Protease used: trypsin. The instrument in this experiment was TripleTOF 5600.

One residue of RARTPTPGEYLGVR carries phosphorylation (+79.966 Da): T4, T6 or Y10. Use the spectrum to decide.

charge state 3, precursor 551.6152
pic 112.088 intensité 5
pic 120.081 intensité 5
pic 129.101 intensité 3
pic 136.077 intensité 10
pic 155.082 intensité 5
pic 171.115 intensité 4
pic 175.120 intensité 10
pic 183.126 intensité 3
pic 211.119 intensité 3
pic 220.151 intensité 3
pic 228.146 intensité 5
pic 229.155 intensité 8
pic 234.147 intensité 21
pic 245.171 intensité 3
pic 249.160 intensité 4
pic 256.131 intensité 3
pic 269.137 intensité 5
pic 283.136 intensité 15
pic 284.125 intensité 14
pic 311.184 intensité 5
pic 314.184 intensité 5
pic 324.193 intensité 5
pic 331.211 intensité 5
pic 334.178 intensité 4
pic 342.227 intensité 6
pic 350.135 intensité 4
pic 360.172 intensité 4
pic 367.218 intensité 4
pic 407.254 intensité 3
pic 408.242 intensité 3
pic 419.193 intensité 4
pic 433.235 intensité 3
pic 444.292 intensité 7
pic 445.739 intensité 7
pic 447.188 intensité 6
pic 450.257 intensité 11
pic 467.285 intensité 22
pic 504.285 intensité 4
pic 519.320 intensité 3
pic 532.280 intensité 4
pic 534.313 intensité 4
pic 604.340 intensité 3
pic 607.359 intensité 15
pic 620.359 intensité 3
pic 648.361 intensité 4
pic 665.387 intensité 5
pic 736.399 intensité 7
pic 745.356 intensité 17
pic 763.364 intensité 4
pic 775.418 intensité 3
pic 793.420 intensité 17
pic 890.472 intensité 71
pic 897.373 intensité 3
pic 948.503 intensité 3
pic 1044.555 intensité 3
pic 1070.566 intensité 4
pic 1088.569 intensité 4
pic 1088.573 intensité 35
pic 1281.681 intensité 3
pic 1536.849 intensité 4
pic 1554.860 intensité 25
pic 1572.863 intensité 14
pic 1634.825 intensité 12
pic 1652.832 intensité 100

The modification resides on T4; written in full, RART(ph)PTPGEYLGVR. Supporting ion data: b_4++ at 283.136 and y_10+ at 1088.573. Fit: T4, not T6. The ion evidence from y_7+ at 793.420, y_8+ at 890.472 and y_10+ at 1088.573 matches a modified T4 and not a modification on Y10.

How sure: 99%
Fragment matches: immonium R-NH3 112.09 | immonium Y 136.08 | internal PG 155.08 | y_1+ 175.12 | b_2-NH3+ 211.12 | b_2+ 228.15 | b_4-H3PO4++ 234.15 | internal TPG 256.13 | b_4++ 283.14 | internal PGE 284.13 | y_3-NH3+ 314.18 | y_3+ 331.21 | internal YLG 334.18 | internal GEY 350.14 | b_3-NH3+ 367.22 | y_4+ 444.29 | y_8++ 445.74 | internal PGEY 447.19 | b_4-H3PO4+ 467.29 | y_5+ 607.36 | b_6-H3PO4+ 665.39 | y_6+ 736.40 | b_6-H2O+ 745.36 | b_6+ 763.36 | y_7-H2O+ 775.42 | y_7+ 793.42 | y_8+ 890.47 | b_9-H3PO4+ 948.50 | y_10-H2O+ 1070.57 | y_10+ 1088.57 | b_12-H3PO4+ 1281.68 | precursor+ 1652.83